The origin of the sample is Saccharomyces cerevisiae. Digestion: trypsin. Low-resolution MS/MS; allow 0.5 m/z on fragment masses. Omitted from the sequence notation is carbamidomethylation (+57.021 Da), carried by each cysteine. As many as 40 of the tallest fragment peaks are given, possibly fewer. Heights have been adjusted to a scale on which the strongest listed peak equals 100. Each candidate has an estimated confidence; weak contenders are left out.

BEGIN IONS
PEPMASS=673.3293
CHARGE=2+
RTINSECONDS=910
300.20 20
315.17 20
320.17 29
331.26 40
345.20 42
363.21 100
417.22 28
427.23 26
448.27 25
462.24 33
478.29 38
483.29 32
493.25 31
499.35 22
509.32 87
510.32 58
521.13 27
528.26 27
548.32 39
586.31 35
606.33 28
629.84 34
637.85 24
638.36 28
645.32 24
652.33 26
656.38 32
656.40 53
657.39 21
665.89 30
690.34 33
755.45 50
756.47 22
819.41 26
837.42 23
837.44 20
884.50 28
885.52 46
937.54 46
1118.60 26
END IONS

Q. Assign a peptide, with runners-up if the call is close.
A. ADGFAEVFPQHK - almost certain

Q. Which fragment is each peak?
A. 509.32 y4, 656.40 y5 +F, 755.45 y6 +V, 884.50 y7 +E, 478.29 y8++ +A, 637.85 y11++ +DGF, 462.24 b5, 690.34 b7 +EV, 837.42 b8 +F, 638.36 y5-H2O, 819.41 b8-H2O, 363.21 a4, 657.39 y5 isotope, 756.47 y6 isotope

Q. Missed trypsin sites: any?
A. None were missed.

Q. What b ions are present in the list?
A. b5, b7 and b8.